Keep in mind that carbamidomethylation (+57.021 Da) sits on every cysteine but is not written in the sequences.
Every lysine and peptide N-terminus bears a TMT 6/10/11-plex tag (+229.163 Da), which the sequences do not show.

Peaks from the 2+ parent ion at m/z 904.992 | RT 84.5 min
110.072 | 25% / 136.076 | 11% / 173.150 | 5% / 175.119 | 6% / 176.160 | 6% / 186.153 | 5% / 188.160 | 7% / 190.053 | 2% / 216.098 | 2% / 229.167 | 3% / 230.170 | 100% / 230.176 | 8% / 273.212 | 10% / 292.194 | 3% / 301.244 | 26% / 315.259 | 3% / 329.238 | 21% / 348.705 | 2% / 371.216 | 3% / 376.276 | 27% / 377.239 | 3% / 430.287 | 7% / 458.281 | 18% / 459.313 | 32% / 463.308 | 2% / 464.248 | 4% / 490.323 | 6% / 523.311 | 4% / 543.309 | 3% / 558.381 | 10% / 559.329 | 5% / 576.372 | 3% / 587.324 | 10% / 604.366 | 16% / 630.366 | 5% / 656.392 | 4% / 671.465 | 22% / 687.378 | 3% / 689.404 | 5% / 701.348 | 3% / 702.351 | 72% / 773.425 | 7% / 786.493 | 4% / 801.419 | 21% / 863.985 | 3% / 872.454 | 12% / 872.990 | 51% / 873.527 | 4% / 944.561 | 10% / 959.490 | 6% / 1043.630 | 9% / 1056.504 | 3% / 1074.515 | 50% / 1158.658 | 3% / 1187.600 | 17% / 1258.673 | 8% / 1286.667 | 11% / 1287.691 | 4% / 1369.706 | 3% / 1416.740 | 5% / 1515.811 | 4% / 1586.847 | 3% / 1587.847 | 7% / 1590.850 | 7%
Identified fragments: intact tag (230.17), a1 (301.24), b1 (329.24), y1 (376.28), a2 (430.29), b2 (458.28), y2-CH4SO (459.31), y2 (523.31), y3-CH4SO (558.38), a3 (559.33), b3 (587.32), y3-H2O (604.37), y4-CH4SO (671.47), b4 (702.35), a5 (773.43), y5-CH4SO (786.49), b5 (801.42), b6 (872.45), prec-CH4SO²⁺ (872.99), y6-CH4SO (873.53), y7-CH4SO (944.56), b7 (959.49), y8-CH4SO (1043.63), b8-H2O (1056.50), b8 (1074.52), y9-CH4SO (1158.66), b9 (1187.60), a10 (1258.67), b10 (1286.67), y10-CH4SO (1287.69), b11-CH4SO (1369.71), y11-CH4SO (1416.74)
Top hit: VEEDVASDLVM(ox)K
Confidence: 99%
Molecular formula: C72[13C]8H135N15[15N]2O27S
Calculated monoisotopic mass: 1807.9643 Da
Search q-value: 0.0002
Protein: UDP-glucose:glycoprotein glucosyltransferase 1 (UGGT1, Q9NYU2)
Taxon: Homo sapiens
Observed mass: 1807.969 Da
Order taken from the database: none

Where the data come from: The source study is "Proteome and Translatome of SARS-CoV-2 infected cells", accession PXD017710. The biological source of the sample is Homo sapiens. Sample conditions: run type: fraction series; material: cells; fraction: 2. The protein sample was treated with trypsin for digestion. Tandem mass spectra were obtained on Q Exactive HF by means of HCD fragmentation.